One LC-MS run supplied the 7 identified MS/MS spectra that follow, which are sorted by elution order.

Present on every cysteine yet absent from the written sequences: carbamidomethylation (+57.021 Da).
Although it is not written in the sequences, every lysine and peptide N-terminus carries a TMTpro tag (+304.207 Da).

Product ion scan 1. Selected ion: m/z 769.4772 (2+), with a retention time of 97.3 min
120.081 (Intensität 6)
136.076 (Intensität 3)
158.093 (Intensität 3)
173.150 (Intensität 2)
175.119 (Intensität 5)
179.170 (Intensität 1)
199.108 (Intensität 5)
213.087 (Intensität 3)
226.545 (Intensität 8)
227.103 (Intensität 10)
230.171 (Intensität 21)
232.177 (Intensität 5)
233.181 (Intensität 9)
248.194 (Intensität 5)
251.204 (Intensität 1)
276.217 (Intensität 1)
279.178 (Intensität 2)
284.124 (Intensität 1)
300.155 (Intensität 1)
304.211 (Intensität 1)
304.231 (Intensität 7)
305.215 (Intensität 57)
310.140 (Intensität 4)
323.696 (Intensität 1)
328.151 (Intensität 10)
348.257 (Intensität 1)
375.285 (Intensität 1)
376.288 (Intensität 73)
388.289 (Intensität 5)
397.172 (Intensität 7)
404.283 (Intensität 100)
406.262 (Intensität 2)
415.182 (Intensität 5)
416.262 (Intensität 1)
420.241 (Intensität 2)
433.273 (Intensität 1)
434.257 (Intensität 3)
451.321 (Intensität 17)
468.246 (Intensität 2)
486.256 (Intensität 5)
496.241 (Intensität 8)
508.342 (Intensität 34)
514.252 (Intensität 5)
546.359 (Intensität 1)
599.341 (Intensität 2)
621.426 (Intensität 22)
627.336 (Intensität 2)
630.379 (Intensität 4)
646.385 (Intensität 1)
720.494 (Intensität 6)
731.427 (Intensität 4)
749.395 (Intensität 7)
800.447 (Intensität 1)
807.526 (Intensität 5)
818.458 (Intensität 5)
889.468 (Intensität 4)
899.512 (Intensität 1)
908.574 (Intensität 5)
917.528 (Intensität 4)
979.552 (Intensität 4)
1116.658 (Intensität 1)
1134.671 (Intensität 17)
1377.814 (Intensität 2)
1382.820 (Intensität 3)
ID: VPETSVLGK (0.99)
Ions assigned:
120.081 (Intensität 6) [?]
136.076 (Intensität 3) [?]
158.093 (Intensität 3) [?]
173.150 (Intensität 2) [?]
175.119 (Intensität 5) [?]
179.170 (Intensität 1) [?]
199.108 (Intensität 5) [internal PE-28]
213.087 (Intensität 3) [?]
226.545 (Intensität 8) [?]
227.103 (Intensität 10) [internal PE]
230.171 (Intensität 21) [?]
232.177 (Intensität 5) [?]
233.181 (Intensität 9) [?]
248.194 (Intensität 5) [?]
251.204 (Intensität 1) [?]
276.217 (Intensität 1) [?]
279.178 (Intensität 2) [?]
284.124 (Intensität 1) [?]
300.155 (Intensität 1) [?]
304.211 (Intensität 1) [?]
304.231 (Intensität 7) [?]
305.215 (Intensität 57) [tag ion]
310.140 (Intensität 4) [internal PET-18]
323.696 (Intensität 1) [?]
328.151 (Intensität 10) [internal PET]
348.257 (Intensität 1) [?]
375.285 (Intensität 1) [?]
376.288 (Intensität 73) [a1]
388.289 (Intensität 5) [?]
397.172 (Intensität 7) [?]
404.283 (Intensität 100) [b1]
406.262 (Intensität 2) [?]
415.182 (Intensität 5) [internal PETS]
416.262 (Intensität 1) [?]
420.241 (Intensität 2) [?]
433.273 (Intensität 1) [?]
434.257 (Intensität 3) [?]
451.321 (Intensität 17) [y1]
468.246 (Intensität 2) [?]
486.256 (Intensität 5) [?]
496.241 (Intensität 8) [?]
508.342 (Intensität 34) [y2]
514.252 (Intensität 5) [internal PETSV]
546.359 (Intensität 1) [?]
599.341 (Intensität 2) [?]
621.426 (Intensität 22) [y3]
627.336 (Intensität 2) [internal PETSVL]
630.379 (Intensität 4) [b3]
646.385 (Intensität 1) [?]
720.494 (Intensität 6) [y4]
731.427 (Intensität 4) [b4]
749.395 (Intensität 7) [?]
800.447 (Intensität 1) [b5-18]
807.526 (Intensität 5) [y5]
818.458 (Intensität 5) [b5]
889.468 (Intensität 4) [?]
899.512 (Intensität 1) [b6-18]
908.574 (Intensität 5) [y6]
917.528 (Intensität 4) [b6]
979.552 (Intensität 4) [?]
1116.658 (Intensität 1) [y8-18]
1134.671 (Intensität 17) [y8]
1377.814 (Intensität 2) [?]
1382.820 (Intensität 3) [?]

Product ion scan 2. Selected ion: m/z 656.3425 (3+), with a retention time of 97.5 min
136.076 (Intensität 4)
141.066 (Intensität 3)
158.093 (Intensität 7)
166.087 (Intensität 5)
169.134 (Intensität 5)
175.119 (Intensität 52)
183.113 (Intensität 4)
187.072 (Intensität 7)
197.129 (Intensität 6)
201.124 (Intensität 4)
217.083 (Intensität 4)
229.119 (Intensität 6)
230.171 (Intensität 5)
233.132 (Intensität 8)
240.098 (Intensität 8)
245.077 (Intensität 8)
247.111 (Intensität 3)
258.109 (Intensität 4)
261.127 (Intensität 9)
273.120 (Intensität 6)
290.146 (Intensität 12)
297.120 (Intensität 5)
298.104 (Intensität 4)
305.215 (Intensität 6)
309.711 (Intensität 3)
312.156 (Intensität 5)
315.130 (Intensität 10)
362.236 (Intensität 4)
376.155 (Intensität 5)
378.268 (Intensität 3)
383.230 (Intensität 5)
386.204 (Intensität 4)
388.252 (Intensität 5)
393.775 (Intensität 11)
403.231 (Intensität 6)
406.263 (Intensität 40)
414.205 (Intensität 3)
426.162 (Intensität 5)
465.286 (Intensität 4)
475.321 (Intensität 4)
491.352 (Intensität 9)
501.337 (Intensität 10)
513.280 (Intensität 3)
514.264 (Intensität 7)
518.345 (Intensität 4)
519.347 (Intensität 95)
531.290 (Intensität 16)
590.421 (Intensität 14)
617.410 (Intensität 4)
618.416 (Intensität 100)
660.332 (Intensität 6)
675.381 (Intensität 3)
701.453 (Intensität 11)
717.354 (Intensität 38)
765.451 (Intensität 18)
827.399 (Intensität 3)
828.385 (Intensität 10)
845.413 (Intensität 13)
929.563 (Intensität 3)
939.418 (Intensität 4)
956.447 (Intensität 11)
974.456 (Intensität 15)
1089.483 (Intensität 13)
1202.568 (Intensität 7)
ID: TLVM(ox)LDEQGEQLDR (0.99)
Ions assigned:
136.076 (Intensität 4) [?]
141.066 (Intensität 3) [?]
158.093 (Intensität 7) [y1-17]
166.087 (Intensität 5) [?]
169.134 (Intensität 5) [?]
175.119 (Intensität 52) [y1]
183.113 (Intensität 4) [?]
187.072 (Intensität 7) [internal GE]
197.129 (Intensität 6) [?]
201.124 (Intensität 4) [internal LD-28]
217.083 (Intensität 4) [internal DE-28]
229.119 (Intensität 6) [internal LD]
230.171 (Intensität 5) [?]
233.132 (Intensität 8) [internal M(ox)L-28]
240.098 (Intensität 8) [internal EQ-18]
245.077 (Intensität 8) [internal DE]
247.111 (Intensität 3) [internal VM(ox)]
258.109 (Intensität 4) [internal EQ]
261.127 (Intensität 9) [internal M(ox)L]
273.120 (Intensität 6) [y2-17]
290.146 (Intensität 12) [y2]
297.120 (Intensität 5) [internal EQG-18]
298.104 (Intensität 4) [?]
305.215 (Intensität 6) [tag ion]
309.711 (Intensität 3) [?]
312.156 (Intensität 5) [?]
315.130 (Intensität 10) [internal EQG]
362.236 (Intensität 4) [?]
376.155 (Intensität 5) [internal M(ox)LD]
378.268 (Intensität 3) [a1]
383.230 (Intensität 5) [?]
386.204 (Intensität 4) [y3-17]
388.252 (Intensität 5) [?]
393.775 (Intensität 11) [?]
403.231 (Intensität 6) [y3]
406.263 (Intensität 40) [b1]
414.205 (Intensität 3) [y7-18^2+]
426.162 (Intensität 5) [?]
465.286 (Intensität 4) [?]
475.321 (Intensität 4) [?]
491.352 (Intensität 9) [a2]
501.337 (Intensität 10) [b2-18]
513.280 (Intensität 3) [y4-18]
514.264 (Intensität 7) [y4-17]
518.345 (Intensität 4) [?]
519.347 (Intensität 95) [b2]
531.290 (Intensität 16) [y4]
590.421 (Intensität 14) [a3]
617.410 (Intensität 4) [?]
618.416 (Intensität 100) [b3]
660.332 (Intensität 6) [y5]
675.381 (Intensität 3) [?]
701.453 (Intensität 11) [b4-64]
717.354 (Intensität 38) [y6]
765.451 (Intensität 18) [b4]
827.399 (Intensität 3) [y7-18]
828.385 (Intensität 10) [y7-17]
845.413 (Intensität 13) [y7]
929.563 (Intensität 3) [b6-64]
939.418 (Intensität 4) [?]
956.447 (Intensität 11) [y8-18]
974.456 (Intensität 15) [y8]
1089.483 (Intensität 13) [y9]
1202.568 (Intensität 7) [y10]

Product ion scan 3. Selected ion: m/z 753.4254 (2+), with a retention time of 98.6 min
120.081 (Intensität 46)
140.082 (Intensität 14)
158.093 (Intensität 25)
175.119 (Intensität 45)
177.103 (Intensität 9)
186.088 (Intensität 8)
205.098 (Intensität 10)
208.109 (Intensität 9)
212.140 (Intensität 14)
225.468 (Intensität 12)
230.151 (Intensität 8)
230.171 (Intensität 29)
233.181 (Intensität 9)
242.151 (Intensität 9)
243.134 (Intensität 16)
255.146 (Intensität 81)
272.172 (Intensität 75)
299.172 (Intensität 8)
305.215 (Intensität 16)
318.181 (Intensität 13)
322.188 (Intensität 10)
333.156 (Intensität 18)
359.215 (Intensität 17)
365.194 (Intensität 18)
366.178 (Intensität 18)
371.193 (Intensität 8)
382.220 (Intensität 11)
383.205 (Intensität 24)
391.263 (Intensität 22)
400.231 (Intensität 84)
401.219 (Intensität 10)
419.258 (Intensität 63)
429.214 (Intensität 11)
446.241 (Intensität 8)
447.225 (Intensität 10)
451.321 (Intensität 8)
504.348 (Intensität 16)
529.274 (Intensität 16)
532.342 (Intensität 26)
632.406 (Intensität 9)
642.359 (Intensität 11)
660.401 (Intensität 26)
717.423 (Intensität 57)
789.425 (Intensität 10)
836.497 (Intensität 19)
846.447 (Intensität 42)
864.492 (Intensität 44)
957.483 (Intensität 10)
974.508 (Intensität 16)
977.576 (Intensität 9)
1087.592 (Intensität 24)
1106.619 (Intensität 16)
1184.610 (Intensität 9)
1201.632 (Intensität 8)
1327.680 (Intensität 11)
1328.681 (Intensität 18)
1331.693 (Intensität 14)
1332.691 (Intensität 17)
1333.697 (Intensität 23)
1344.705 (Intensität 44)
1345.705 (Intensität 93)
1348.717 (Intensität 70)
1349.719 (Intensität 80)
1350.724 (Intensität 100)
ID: NLQGFLEQPR (0.99)
Ions assigned:
120.081 (Intensität 46) [imm(F)]
140.082 (Intensität 14) [?]
158.093 (Intensität 25) [y1-17]
175.119 (Intensität 45) [y1]
177.103 (Intensität 9) [internal GF-28]
186.088 (Intensität 8) [internal QG]
205.098 (Intensität 10) [internal GF]
208.109 (Intensität 9) [?]
212.140 (Intensität 14) [?]
225.468 (Intensität 12) [?]
230.151 (Intensität 8) [?]
230.171 (Intensität 29) [?]
233.181 (Intensität 9) [?]
242.151 (Intensität 9) [internal LQ]
243.134 (Intensität 16) [internal LE]
255.146 (Intensität 81) [y2-17]
272.172 (Intensität 75) [y2]
299.172 (Intensität 8) [internal LQG]
305.215 (Intensität 16) [tag ion]
318.181 (Intensität 13) [internal GFL]
322.188 (Intensität 10) [?]
333.156 (Intensität 18) [internal QGF]
359.215 (Intensität 17) [?]
365.194 (Intensität 18) [?]
366.178 (Intensität 18) [?]
371.193 (Intensität 8) [internal LEQ]
382.220 (Intensität 11) [y3-18]
383.205 (Intensität 24) [y3-17]
391.263 (Intensität 22) [a1]
400.231 (Intensität 84) [y3]
401.219 (Intensität 10) [?]
419.258 (Intensität 63) [b1]
429.214 (Intensität 11) [?]
446.241 (Intensität 8) [internal LQGF]
447.225 (Intensität 10) [internal GFLE]
451.321 (Intensität 8) [?]
504.348 (Intensität 16) [a2]
529.274 (Intensität 16) [y4]
532.342 (Intensität 26) [b2]
632.406 (Intensität 9) [a3]
642.359 (Intensität 11) [y5]
660.401 (Intensität 26) [b3]
717.423 (Intensität 57) [b4]
789.425 (Intensität 10) [y6]
836.497 (Intensität 19) [a5]
846.447 (Intensität 42) [y7]
864.492 (Intensität 44) [b5]
957.483 (Intensität 10) [y8-17]
974.508 (Intensität 16) [y8]
977.576 (Intensität 9) [b6]
1087.592 (Intensität 24) [y9]
1106.619 (Intensität 16) [b7]
1184.610 (Intensität 9) [?]
1201.632 (Intensität 8) [?]
1327.680 (Intensität 11) [?]
1328.681 (Intensität 18) [?]
1331.693 (Intensität 14) [?]
1332.691 (Intensität 17) [?]
1333.697 (Intensität 23) [?]
1344.705 (Intensität 44) [?]
1345.705 (Intensität 93) [?]
1348.717 (Intensität 70) [?]
1349.719 (Intensität 80) [?]
1350.724 (Intensität 100) [?]

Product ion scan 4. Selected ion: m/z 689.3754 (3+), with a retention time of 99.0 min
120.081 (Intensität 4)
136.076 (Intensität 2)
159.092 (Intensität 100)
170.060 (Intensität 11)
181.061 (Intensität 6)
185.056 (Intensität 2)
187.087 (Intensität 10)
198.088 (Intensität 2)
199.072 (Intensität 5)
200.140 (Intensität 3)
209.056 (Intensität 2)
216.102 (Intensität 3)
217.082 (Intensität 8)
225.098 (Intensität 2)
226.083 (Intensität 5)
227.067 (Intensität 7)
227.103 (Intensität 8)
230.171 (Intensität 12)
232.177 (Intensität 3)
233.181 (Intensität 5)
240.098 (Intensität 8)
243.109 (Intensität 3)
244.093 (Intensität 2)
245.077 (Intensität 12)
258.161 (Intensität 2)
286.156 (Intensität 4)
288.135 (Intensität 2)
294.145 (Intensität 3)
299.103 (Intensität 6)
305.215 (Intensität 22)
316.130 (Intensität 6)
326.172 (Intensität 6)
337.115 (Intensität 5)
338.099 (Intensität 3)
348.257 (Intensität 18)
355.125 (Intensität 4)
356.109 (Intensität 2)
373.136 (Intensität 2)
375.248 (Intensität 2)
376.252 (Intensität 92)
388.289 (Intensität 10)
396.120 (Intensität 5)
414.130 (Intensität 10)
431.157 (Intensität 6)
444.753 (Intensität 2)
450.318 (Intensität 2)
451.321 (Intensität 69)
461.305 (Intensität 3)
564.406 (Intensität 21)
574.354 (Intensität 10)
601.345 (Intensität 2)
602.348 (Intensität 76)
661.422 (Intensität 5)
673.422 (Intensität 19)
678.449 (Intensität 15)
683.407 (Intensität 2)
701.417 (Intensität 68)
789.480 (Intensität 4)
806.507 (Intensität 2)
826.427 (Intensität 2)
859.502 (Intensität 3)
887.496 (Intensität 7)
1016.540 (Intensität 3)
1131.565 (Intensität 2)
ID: APEVWEDEQNLK (0.99)
Ions assigned:
120.081 (Intensität 4) [?]
136.076 (Intensität 2) [?]
159.092 (Intensität 100) [imm(W)]
170.060 (Intensität 11) [?]
181.061 (Intensität 6) [?]
185.056 (Intensität 2) [?]
187.087 (Intensität 10) [?]
198.088 (Intensität 2) [?]
199.072 (Intensität 5) [?]
200.140 (Intensität 3) [?]
209.056 (Intensität 2) [?]
216.102 (Intensität 3) [?]
217.082 (Intensität 8) [internal ED-28]
225.098 (Intensität 2) [?]
226.083 (Intensität 5) [?]
227.067 (Intensität 7) [internal ED-18]
227.103 (Intensität 8) [internal PE]
230.171 (Intensität 12) [?]
232.177 (Intensität 3) [?]
233.181 (Intensität 5) [?]
240.098 (Intensität 8) [?]
243.109 (Intensität 3) [internal QN]
244.093 (Intensität 2) [?]
245.077 (Intensität 12) [internal ED]
258.161 (Intensität 2) [internal VW-28]
286.156 (Intensität 4) [internal VW]
288.135 (Intensität 2) [internal WE-28]
294.145 (Intensität 3) [?]
299.103 (Intensität 6) [?]
305.215 (Intensität 22) [tag ion]
316.130 (Intensität 6) [internal WE]
326.172 (Intensität 6) [internal PEV]
337.115 (Intensität 5) [?]
338.099 (Intensität 3) [?]
348.257 (Intensität 18) [a1]
355.125 (Intensität 4) [internal DEQ-18]
356.109 (Intensität 2) [?]
373.136 (Intensität 2) [internal DEQ]
375.248 (Intensität 2) [?]
376.252 (Intensität 92) [b1]
388.289 (Intensität 10) [?]
396.120 (Intensität 5) [?]
414.130 (Intensität 10) [?]
431.157 (Intensität 6) [internal WED]
444.753 (Intensität 2) [?]
450.318 (Intensität 2) [?]
451.321 (Intensität 69) [y1]
461.305 (Intensität 3) [?]
564.406 (Intensität 21) [y2]
574.354 (Intensität 10) [a3]
601.345 (Intensität 2) [?]
602.348 (Intensität 76) [b3]
661.422 (Intensität 5) [y3-17]
673.422 (Intensität 19) [a4]
678.449 (Intensität 15) [y3]
683.407 (Intensität 2) [b4-18]
701.417 (Intensität 68) [b4]
789.480 (Intensität 4) [y4-17]
806.507 (Intensität 2) [y4]
826.427 (Intensität 2) [?]
859.502 (Intensität 3) [a5]
887.496 (Intensität 7) [b5]
1016.540 (Intensität 3) [b6]
1131.565 (Intensität 2) [b7]

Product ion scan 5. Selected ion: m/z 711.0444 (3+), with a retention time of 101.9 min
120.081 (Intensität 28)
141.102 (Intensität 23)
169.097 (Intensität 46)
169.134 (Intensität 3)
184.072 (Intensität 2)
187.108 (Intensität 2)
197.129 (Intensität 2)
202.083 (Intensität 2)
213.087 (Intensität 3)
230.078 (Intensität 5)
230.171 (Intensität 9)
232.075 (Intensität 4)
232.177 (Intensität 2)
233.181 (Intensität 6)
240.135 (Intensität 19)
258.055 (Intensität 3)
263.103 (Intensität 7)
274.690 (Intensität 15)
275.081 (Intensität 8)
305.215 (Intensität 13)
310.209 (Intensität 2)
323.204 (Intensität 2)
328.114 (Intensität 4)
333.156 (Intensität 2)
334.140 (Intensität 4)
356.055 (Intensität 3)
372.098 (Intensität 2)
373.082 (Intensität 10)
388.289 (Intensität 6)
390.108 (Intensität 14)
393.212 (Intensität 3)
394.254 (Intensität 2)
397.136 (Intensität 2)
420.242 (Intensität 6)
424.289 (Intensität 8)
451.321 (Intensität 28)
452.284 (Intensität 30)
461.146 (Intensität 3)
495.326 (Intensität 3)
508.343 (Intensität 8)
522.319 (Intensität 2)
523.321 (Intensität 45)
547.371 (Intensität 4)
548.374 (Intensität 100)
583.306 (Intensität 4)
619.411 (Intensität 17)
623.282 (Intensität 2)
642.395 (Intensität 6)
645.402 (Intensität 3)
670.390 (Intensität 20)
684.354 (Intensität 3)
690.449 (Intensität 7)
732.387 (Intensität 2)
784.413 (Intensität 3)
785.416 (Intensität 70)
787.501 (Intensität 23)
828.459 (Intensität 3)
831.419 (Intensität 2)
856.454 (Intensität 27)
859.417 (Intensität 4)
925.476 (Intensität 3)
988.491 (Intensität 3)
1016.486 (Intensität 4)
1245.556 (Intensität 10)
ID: FAFDACNDVPAAPK (0.99)
Ions assigned:
120.081 (Intensität 28) [imm(F)]
141.102 (Intensität 23) [internal PA-28]
169.097 (Intensität 46) [internal PA]
169.134 (Intensität 3) [internal VP-28]
184.072 (Intensität 2) [?]
187.108 (Intensität 2) [?]
197.129 (Intensität 2) [internal VP]
202.083 (Intensität 2) [internal ND-28]
213.087 (Intensität 3) [?]
230.078 (Intensität 5) [internal ND]
230.171 (Intensität 9) [?]
232.075 (Intensität 4) [internal AC]
232.177 (Intensität 2) [?]
233.181 (Intensität 6) [?]
240.135 (Intensität 19) [internal PAA]
258.055 (Intensität 3) [?]
263.103 (Intensität 7) [internal FD]
274.690 (Intensität 15) [y2^2+]
275.081 (Intensität 8) [internal CN]
305.215 (Intensität 13) [tag ion]
310.209 (Intensität 2) [y3^2+]
323.204 (Intensität 2) [?]
328.114 (Intensität 4) [?]
333.156 (Intensität 2) [?]
334.140 (Intensität 4) [internal AFD]
356.055 (Intensität 3) [?]
372.098 (Intensität 2) [?]
373.082 (Intensität 10) [?]
388.289 (Intensität 6) [?]
390.108 (Intensität 14) [internal CND]
393.212 (Intensität 3) [?]
394.254 (Intensität 2) [y5^2+]
397.136 (Intensität 2) [?]
420.242 (Intensität 6) [?]
424.289 (Intensität 8) [a1]
451.321 (Intensität 28) [y1]
452.284 (Intensität 30) [b1]
461.146 (Intensität 3) [internal DACN]
495.326 (Intensität 3) [a2]
508.343 (Intensität 8) [?]
522.319 (Intensität 2) [?]
523.321 (Intensität 45) [b2]
547.371 (Intensität 4) [?]
548.374 (Intensität 100) [y2]
583.306 (Intensität 4) [?]
619.411 (Intensität 17) [y3]
623.282 (Intensität 2) [?]
642.395 (Intensität 6) [a3]
645.402 (Intensität 3) [?]
670.390 (Intensität 20) [b3]
684.354 (Intensität 3) [?]
690.449 (Intensität 7) [y4]
732.387 (Intensität 2) [?]
784.413 (Intensität 3) [?]
785.416 (Intensität 70) [b4]
787.501 (Intensität 23) [y5]
828.459 (Intensität 3) [a5]
831.419 (Intensität 2) [y13-18^2+]
856.454 (Intensität 27) [b5]
859.417 (Intensität 4) [?]
925.476 (Intensität 3) [?]
988.491 (Intensität 3) [a6]
1016.486 (Intensität 4) [b6]
1245.556 (Intensität 10) [b8]

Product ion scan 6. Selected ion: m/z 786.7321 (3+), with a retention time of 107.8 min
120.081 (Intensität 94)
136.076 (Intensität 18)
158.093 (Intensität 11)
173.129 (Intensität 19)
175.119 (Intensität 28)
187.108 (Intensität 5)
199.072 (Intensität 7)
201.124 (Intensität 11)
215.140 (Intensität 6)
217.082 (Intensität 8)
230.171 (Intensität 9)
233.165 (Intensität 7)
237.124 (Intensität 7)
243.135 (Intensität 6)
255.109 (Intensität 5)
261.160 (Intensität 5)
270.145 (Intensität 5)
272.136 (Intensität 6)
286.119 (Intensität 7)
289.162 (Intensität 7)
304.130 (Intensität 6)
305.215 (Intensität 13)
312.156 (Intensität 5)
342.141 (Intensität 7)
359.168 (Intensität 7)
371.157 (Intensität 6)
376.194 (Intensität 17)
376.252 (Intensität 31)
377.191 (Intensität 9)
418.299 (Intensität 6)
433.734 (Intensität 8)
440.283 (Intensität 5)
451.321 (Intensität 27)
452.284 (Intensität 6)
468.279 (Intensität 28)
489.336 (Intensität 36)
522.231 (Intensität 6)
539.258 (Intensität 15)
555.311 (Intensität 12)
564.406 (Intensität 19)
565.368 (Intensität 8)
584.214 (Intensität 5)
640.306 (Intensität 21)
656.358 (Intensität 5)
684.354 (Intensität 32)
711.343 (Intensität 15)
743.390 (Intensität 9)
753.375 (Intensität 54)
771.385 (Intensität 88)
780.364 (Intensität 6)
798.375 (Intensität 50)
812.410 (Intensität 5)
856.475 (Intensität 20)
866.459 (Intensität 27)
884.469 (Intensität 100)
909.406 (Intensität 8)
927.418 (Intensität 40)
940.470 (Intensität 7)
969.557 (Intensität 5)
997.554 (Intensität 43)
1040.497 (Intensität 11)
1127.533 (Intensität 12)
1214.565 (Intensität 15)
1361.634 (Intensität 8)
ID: YSESLLFSSLESATYSNR (0.99)
Ions assigned:
120.081 (Intensität 94) [imm(F)]
136.076 (Intensität 18) [imm(Y)]
158.093 (Intensität 11) [y1-17]
173.129 (Intensität 19) [internal SL-28]
175.119 (Intensität 28) [y1]
187.108 (Intensität 5) [?]
199.072 (Intensität 7) [internal SE-18]
201.124 (Intensität 11) [internal SL]
215.140 (Intensität 6) [internal LE-28]
217.082 (Intensität 8) [internal SE]
230.171 (Intensität 9) [?]
233.165 (Intensität 7) [internal LF-28]
237.124 (Intensität 7) [?]
243.135 (Intensität 6) [internal LE]
255.109 (Intensität 5) [?]
261.160 (Intensität 5) [internal LF]
270.145 (Intensität 5) [?]
272.136 (Intensität 6) [y2-17]
286.119 (Intensität 7) [?]
289.162 (Intensität 7) [y2]
304.130 (Intensität 6) [?]
305.215 (Intensität 13) [tag ion]
312.156 (Intensität 5) [?]
342.141 (Intensität 7) [?]
359.168 (Intensität 7) [y3-17]
371.157 (Intensität 6) [?]
376.194 (Intensität 17) [y3]
376.252 (Intensität 31) [?]
377.191 (Intensität 9) [?]
418.299 (Intensität 6) [?]
433.734 (Intensität 8) [?]
440.283 (Intensität 5) [a1]
451.321 (Intensität 27) [?]
452.284 (Intensität 6) [?]
468.279 (Intensität 28) [b1]
489.336 (Intensität 36) [?]
522.231 (Intensität 6) [y4-17]
539.258 (Intensität 15) [y4]
555.311 (Intensität 12) [b2]
564.406 (Intensität 19) [?]
565.368 (Intensität 8) [?]
584.214 (Intensität 5) [?]
640.306 (Intensität 21) [y5]
656.358 (Intensität 5) [a3]
684.354 (Intensität 32) [b3]
711.343 (Intensität 15) [y6]
743.390 (Intensität 9) [a4]
753.375 (Intensität 54) [b4-18]
771.385 (Intensität 88) [b4]
780.364 (Intensität 6) [y7-18]
798.375 (Intensität 50) [y7]
812.410 (Intensität 5) [?]
856.475 (Intensität 20) [a5]
866.459 (Intensität 27) [b5-18]
884.469 (Intensität 100) [b5]
909.406 (Intensität 8) [y8-18]
927.418 (Intensität 40) [y8]
940.470 (Intensität 7) [?]
969.557 (Intensität 5) [a6]
997.554 (Intensität 43) [b6]
1040.497 (Intensität 11) [y9]
1127.533 (Intensität 12) [y10]
1214.565 (Intensität 15) [y11]
1361.634 (Intensität 8) [y12]

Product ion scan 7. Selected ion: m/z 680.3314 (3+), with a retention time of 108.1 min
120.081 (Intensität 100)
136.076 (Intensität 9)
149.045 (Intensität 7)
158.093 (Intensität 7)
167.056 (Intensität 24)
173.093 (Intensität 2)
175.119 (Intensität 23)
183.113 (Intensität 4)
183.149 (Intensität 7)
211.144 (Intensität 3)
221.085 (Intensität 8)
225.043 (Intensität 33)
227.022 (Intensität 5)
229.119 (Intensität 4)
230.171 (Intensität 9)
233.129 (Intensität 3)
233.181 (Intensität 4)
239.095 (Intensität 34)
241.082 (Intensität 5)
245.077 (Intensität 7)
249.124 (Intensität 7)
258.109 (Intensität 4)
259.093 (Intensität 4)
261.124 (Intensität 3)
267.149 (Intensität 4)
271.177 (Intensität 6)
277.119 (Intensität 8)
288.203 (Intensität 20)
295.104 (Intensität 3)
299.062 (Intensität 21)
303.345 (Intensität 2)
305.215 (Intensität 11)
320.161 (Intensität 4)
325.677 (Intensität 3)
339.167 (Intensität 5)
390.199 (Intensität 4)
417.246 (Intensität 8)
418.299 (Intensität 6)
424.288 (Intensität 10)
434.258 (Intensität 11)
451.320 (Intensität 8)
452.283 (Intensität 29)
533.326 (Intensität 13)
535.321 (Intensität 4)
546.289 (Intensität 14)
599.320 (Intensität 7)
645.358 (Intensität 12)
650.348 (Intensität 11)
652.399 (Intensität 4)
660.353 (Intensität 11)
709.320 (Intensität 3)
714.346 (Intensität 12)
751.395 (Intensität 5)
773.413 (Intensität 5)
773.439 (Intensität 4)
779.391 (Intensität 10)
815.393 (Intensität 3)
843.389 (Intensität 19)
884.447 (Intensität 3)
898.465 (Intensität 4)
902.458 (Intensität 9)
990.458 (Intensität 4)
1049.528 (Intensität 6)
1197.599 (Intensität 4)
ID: FM(ox)DEFFEQVEEIR (0.99)
Ions assigned:
120.081 (Intensität 100) [imm(F)]
136.076 (Intensität 9) [?]
149.045 (Intensität 7) [?]
158.093 (Intensität 7) [y1-17]
167.056 (Intensität 24) [?]
173.093 (Intensität 2) [?]
175.119 (Intensität 23) [y1]
183.113 (Intensität 4) [?]
183.149 (Intensität 7) [?]
211.144 (Intensität 3) [?]
221.085 (Intensität 8) [?]
225.043 (Intensität 33) [?]
227.022 (Intensität 5) [?]
229.119 (Intensität 4) [internal VE]
230.171 (Intensität 9) [?]
233.129 (Intensität 3) [?]
233.181 (Intensität 4) [?]
239.095 (Intensität 34) [?]
241.082 (Intensität 5) [internal EE-18]
245.077 (Intensität 7) [internal DE]
249.124 (Intensität 7) [internal EF-28]
258.109 (Intensität 4) [internal EQ]
259.093 (Intensität 4) [internal EE]
261.124 (Intensität 3) [?]
267.149 (Intensität 4) [?]
271.177 (Intensität 6) [y2-17]
277.119 (Intensität 8) [internal EF]
288.203 (Intensität 20) [y2]
295.104 (Intensität 3) [?]
299.062 (Intensität 21) [?]
303.345 (Intensität 2) [?]
305.215 (Intensität 11) [tag ion]
320.161 (Intensität 4) [?]
325.677 (Intensität 3) [?]
339.167 (Intensität 5) [?]
390.199 (Intensität 4) [?]
417.246 (Intensität 8) [y3]
418.299 (Intensität 6) [?]
424.288 (Intensität 10) [a1]
434.258 (Intensität 11) [?]
451.320 (Intensität 8) [?]
452.283 (Intensität 29) [b1]
533.326 (Intensität 13) [?]
535.321 (Intensität 4) [b2-64]
546.289 (Intensität 14) [y4]
599.320 (Intensität 7) [b2]
645.358 (Intensität 12) [y5]
650.348 (Intensität 11) [b3-64]
652.399 (Intensität 4) [?]
660.353 (Intensität 11) [?]
709.320 (Intensität 3) [?]
714.346 (Intensität 12) [b3]
751.395 (Intensität 5) [?]
773.413 (Intensität 5) [y6]
773.439 (Intensität 4) [?]
779.391 (Intensität 10) [b4-64]
815.393 (Intensität 3) [a4]
843.389 (Intensität 19) [b4]
884.447 (Intensität 3) [y7-18]
898.465 (Intensität 4) [?]
902.458 (Intensität 9) [y7]
990.458 (Intensität 4) [b5]
1049.528 (Intensität 6) [y8]
1197.599 (Intensität 4) [?]

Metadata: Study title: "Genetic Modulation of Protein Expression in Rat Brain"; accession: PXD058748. Sample source (organism): Rattus norvegicus. The sample: material: whole brain. The protease here was trypsin. Spectra from Orbitrap Fusion, fragmentation method HCD.